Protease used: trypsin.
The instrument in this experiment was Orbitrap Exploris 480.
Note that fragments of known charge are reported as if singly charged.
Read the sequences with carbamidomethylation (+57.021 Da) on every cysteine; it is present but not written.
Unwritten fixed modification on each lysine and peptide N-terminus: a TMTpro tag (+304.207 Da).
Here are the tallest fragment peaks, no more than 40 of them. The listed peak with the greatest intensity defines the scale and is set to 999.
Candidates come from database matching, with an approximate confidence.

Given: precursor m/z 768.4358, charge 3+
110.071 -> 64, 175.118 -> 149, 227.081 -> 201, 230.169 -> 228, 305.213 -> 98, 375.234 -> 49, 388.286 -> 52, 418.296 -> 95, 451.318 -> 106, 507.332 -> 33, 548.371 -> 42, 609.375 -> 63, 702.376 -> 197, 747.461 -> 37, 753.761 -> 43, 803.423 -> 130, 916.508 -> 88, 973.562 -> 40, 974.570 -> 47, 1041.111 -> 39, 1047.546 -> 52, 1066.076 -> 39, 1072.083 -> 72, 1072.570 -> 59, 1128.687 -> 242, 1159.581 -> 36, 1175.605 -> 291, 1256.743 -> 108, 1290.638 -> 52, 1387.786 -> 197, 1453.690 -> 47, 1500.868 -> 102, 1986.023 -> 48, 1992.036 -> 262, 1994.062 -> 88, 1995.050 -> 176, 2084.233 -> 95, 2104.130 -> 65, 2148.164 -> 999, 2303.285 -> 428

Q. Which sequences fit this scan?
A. LKYDQMITPTETVR
Conf.: strong, 95%

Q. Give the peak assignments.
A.
- 175.12: y1
- 375.23: y3
- 702.38: y6
- 803.42: y7
- 916.51: y8
- 1047.55: y9
- 1175.61: y10
- 1290.64: y11
- 1453.69: y12
- 418.30: b1
- 507.33: b3^2+
- 1128.69: b4
- 1256.74: b5
- 1387.79: b6
- 1500.87: b7
- 2303.29: p
- 305.21: cleaved tag

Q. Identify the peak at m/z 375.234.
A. The ion y3 accounts for m/z 375.234: the last 3 residues (TVR), charge 1+.